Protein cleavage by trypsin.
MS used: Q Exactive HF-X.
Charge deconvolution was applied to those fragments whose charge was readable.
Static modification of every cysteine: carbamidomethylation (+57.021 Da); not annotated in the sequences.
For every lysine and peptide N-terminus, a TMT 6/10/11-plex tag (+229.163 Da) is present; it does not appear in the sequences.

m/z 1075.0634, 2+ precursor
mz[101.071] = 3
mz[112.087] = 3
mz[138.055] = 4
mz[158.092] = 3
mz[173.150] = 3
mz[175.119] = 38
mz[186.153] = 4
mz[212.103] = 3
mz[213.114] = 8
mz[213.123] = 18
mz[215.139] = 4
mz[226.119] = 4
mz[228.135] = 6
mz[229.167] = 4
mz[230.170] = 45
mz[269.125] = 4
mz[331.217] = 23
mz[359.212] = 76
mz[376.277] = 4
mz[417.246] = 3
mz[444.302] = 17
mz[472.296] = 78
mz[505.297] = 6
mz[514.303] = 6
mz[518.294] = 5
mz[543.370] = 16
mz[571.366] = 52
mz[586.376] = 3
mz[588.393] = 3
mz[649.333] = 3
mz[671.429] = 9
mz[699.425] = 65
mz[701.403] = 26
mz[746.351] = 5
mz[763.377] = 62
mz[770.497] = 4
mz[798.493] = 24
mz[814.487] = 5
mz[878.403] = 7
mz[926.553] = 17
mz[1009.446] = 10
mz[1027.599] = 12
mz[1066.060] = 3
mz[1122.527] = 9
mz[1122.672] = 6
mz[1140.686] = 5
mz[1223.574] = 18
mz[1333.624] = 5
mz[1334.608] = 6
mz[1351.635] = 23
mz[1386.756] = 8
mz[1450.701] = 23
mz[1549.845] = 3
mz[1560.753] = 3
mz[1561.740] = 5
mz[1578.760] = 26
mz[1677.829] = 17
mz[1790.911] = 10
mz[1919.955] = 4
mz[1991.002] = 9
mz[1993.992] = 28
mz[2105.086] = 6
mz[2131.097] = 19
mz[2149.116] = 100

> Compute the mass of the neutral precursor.
Mass (neutral) 2148.112 Da, computed as (m/z − 1.00728) × 2.

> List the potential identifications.
#1 ELVQVQTLMDNMTLER (99%)

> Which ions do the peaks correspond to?
imm Q	101.071
imm R-17	112.087
y1-17	158.092
y1	175.119
int(TL)	215.139
int(VQ)	228.135
whole tag	230.170
a1	331.217
b1	359.212
y3	417.246
a2	444.302
b2	472.296
y4	518.294
a3	543.370
b3	571.366
y5	649.333
a4	671.429
b4	699.425
y6-17	746.351
y6	763.377
a5	770.497
b5	798.493
y7	878.403
b6	926.553
y8	1009.446
b7	1027.599
p-18^2+	1066.060
y9	1122.527
b8-18	1122.672
b8	1140.686
y10	1223.574
y11-18	1333.624
y11-17	1334.608
y11	1351.635
b10	1386.756
y12	1450.701
y13-18	1560.753
y13-17	1561.740
y13	1578.760
y14	1677.829
y15	1790.911
p	2149.116

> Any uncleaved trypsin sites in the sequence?
Zero.

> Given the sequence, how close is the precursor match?
Using the theoretical m/z of 1075.0634, one obtains an error of 0.0 ppm.